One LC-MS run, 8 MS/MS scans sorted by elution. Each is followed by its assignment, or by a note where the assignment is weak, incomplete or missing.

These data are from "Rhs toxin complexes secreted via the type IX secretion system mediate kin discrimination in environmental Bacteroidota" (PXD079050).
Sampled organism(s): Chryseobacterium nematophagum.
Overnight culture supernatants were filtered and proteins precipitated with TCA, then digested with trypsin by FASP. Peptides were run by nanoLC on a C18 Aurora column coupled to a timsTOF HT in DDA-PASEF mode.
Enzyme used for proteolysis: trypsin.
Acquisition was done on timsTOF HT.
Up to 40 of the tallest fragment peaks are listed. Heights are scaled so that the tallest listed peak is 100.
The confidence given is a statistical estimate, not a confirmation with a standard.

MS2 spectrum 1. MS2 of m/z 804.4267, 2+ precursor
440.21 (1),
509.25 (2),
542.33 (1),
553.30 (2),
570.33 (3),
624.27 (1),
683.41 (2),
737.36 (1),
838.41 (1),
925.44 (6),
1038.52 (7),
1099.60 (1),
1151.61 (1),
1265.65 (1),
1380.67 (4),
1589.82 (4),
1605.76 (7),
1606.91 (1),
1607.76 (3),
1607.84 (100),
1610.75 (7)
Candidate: KVDNIISTIDYNGR
ID confidence: 0.99
Modified residues: none
Chemical formula: C69H114N20O24
Error: +4.6 ppm
Explained intensity: 86%
Stretches of unproven order: K1-V2, Y11-R14
Marked peaks:
| m/z | ion |
|---|---|
| 440.21 | b_4-NH3 |
| 509.25 | y_4 |
| 542.33 | a_5 |
| 553.30 | b_5-NH3 |
| 570.33 | b_5 |
| 624.27 | y_5 |
| 683.41 | b_6 |
| 737.36 | y_6 |
| 838.41 | y_7 |
| 925.44 | y_8 |
| 1038.52 | y_9 |
| 1099.60 | b_10 |
| 1151.61 | y_10 |
| 1265.65 | y_11 |
| 1380.67 | y_12 |
| 1607.84 | p |

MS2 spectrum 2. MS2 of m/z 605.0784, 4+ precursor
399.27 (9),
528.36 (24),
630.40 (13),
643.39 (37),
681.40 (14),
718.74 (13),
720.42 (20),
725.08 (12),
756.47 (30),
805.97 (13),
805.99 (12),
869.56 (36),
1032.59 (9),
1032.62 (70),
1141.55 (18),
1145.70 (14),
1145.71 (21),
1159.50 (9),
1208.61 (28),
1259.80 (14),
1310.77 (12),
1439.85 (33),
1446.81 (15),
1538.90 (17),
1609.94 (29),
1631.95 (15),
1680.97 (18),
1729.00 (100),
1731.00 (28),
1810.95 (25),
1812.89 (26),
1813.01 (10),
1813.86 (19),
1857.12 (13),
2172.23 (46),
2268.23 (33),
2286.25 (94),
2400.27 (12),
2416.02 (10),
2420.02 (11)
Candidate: MDEGQKPSTGQLIYLIDKKPR
ID confidence: 0.99
Modified residues: none
Chemical formula: C106H177N29O33S
Error: +2.5 ppm
Explained intensity: 50%
Protein: LysM peptidoglycan-binding domain-containing protein (D1632_07325, A0A3M7LBL0)
Protein positions: 330-350
Stretches of unproven order: D2-E3, G4-Q5, S8-Q11, K18-R21
Marked peaks:
| m/z | ion |
|---|---|
| 528.36 | y_4 |
| 643.39 | y_5 |
| 681.40 | y_18^3+ |
| 756.47 | y_6 |
| 869.56 | y_7 |
| 1032.62 | y_8 |
| 1145.70 | y_9 |
| 1159.50 | b_11 |
| 1631.95 | y_14 |
| 1729.00 | y_15 |
| 1857.12 | y_16 |
| 2268.23 | y_20-H2O |
| 2286.25 | y_20 |

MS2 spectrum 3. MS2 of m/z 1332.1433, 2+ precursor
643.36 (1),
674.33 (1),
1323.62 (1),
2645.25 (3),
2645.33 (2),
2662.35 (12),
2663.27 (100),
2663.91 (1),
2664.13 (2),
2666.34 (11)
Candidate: MINVDTISNDGSDSVLNTGSPHYVK
ID confidence: 0.60
Next best: another sequence or form, 0.40
Marked peaks:
| m/z | ion |
|---|---|
| 643.36 | y_5 |
| 674.33 | b_6 |
| 1323.62 | p-NH3^2+ |
| 2663.27 | p |

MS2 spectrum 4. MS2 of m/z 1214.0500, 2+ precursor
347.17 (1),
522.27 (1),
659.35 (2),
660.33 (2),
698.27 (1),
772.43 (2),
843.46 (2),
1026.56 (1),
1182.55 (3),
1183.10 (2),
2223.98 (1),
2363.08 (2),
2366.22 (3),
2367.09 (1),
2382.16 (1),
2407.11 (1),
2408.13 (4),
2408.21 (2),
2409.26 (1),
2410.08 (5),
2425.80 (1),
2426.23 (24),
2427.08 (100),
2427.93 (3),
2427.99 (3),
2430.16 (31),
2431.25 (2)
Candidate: GFGFIEM[Oxidation]NDDEGQQAIEALNGR
ID confidence: 0.60
Next best: another sequence or form, 0.40
Marked peaks:
| m/z | ion |
|---|---|
| 522.27 | b_5 |
| 659.35 | y_6 |
| 772.43 | y_7 |
| 843.46 | y_8 |
| 2427.08 | p |

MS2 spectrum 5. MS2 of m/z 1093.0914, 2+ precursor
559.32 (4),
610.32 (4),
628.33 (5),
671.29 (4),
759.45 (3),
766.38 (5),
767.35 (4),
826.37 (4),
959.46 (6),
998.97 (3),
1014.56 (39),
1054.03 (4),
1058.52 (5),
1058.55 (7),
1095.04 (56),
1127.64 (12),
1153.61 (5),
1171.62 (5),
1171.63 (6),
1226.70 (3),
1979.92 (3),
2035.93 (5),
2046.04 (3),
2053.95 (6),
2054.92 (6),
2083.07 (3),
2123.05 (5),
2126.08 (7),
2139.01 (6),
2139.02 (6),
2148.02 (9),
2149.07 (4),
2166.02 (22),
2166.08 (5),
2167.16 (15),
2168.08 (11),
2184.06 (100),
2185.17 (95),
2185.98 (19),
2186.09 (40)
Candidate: ITIDGQTTEVLPGTSILEAAR
ID confidence: 0.90
Modified residues: none
Chemical formula: C94H161N25O34
Error: +2.0 ppm
Explained intensity: 34%
Stretches of unproven order: I1-Q6, T7-E9, P12-T14, S15-I16, L17-R21
Marked peaks:
| m/z | ion |
|---|---|
| 559.32 | y_5 |
| 610.32 | b_6-H2O |
| 628.33 | b_6 |
| 759.45 | y_7 |
| 959.46 | b_9 |
| 1014.56 | y_10 |
| 1058.55 | b_10 |
| 1127.64 | y_11 |
| 1153.61 | b_11-H2O |
| 1171.62 | b_11 |
| 1226.70 | y_12 |
| 2185.17 | p |

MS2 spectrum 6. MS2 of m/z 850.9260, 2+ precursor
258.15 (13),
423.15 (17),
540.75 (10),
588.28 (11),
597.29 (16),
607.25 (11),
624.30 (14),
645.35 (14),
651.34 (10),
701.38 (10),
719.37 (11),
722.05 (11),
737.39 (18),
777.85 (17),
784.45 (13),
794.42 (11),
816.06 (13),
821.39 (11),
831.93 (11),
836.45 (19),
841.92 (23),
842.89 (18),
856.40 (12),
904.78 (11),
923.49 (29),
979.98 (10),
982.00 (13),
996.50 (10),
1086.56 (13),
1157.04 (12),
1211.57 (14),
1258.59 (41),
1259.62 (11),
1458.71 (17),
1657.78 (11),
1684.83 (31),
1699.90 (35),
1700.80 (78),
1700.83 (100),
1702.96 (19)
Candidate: EISLGDYSVLDFQSK
ID confidence: 0.99
Modified residues: none
Chemical formula: C76H117N17O27
Error: +4.1 ppm
Explained intensity: 41%
Stretches of unproven order: E1-I2, S3-L4, G5-D6, D11-K15
Marked peaks:
| m/z | ion |
|---|---|
| 423.15 | internal GDYS |
| 597.29 | b_6-H2O |
| 624.30 | y_5 |
| 719.37 | y_6-H2O |
| 737.39 | y_6 |
| 836.45 | y_7 |
| 841.92 | p-H2O^2+ |
| 923.49 | y_8 |
| 1086.56 | y_9 |
| 1258.59 | y_11 |
| 1458.71 | y_13 |
| 1700.83 | p |

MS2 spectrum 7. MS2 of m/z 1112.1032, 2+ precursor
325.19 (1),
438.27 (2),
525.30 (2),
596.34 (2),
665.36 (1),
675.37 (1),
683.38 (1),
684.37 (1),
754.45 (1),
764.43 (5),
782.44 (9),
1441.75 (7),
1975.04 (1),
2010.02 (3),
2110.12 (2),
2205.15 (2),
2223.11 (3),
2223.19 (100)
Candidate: LPNISASVPQLDEAIAELQSK
ID confidence: 0.90
Modified residues: none
Chemical formula: C97H163N25O34
Error: +5.6 ppm
Explained intensity: 93%
Stretches of unproven order: P2-N3, P9-I15, A16-K21
Marked peaks:
| m/z | ion |
|---|---|
| 325.19 | b_3 |
| 438.27 | b_4 |
| 525.30 | b_5 |
| 596.34 | b_6 |
| 665.36 | b_7-H2O |
| 675.37 | y_6 |
| 683.38 | b_7 |
| 754.45 | a_8 |
| 764.43 | b_8-H2O |
| 782.44 | b_8 |
| 1441.75 | y_13 |
| 2110.12 | y_20 |
| 2223.19 | p |

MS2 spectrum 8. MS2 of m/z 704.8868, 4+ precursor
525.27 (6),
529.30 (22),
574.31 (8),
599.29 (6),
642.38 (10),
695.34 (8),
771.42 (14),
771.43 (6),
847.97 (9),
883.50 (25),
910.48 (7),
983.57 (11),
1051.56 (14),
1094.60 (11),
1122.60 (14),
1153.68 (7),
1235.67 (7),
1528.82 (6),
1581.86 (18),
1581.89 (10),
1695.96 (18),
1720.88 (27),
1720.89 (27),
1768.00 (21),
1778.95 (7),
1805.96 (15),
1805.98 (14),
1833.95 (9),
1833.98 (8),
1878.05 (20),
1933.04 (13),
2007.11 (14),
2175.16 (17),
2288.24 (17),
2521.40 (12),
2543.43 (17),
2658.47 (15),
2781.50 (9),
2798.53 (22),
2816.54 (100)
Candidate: ASHSGQKLELALGFSHGIVLELPGEVK
ID confidence: 0.90
Modified residues: none
Chemical formula: C127H206N34O38
Error: -1.8 ppm
Explained intensity: 63%
Protein: Large ribosomal subunit protein uL6 (rplF, A0A3M7TEP5)
Protein positions: 96-122
Stretches of unproven order: A1-S2, S4-L10, G13-H16, P23-K27
Marked peaks:
| m/z | ion |
|---|---|
| 529.30 | y_5 |
| 574.31 | b_17^3+ |
| 642.38 | y_6 |
| 771.42 | y_7 |
| 847.97 | y_16^2+ |
| 883.50 | y_17^2+ |
| 983.57 | y_9 |
| 1051.56 | b_10 |
| 1094.60 | a_11 |
| 1122.60 | b_11 |
| 1153.68 | y_11 |
| 1235.67 | b_12 |
| 1581.86 | y_15 |
| 1720.88 | b_17 |
| 1805.96 | a_18 |
| 1833.95 | b_18 |
| 1933.04 | b_19 |
| 2175.16 | b_21 |
| 2288.24 | b_22 |
| 2521.40 | y_24 |
| 2658.47 | y_25 |
| 2816.54 | p |